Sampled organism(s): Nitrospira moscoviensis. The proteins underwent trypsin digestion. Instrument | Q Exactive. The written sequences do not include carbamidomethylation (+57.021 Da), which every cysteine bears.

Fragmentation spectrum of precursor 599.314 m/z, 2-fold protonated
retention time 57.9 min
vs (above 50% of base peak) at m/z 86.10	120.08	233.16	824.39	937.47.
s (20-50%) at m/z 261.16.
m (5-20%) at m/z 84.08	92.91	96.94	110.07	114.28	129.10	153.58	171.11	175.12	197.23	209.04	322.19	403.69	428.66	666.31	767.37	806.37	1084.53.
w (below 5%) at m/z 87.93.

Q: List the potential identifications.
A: IFLGTGTGEFR, 0.99

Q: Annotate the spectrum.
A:
imm(L/I) 86.10
imm(F) 120.08
LG internal 171.11
y1 175.12
a2 233.16
b2 261.16
y2 322.19
y8-18^2 403.69
y6 666.31
y7 767.37
y8-18 806.37
y8 824.39
y9 937.47
y10 1084.53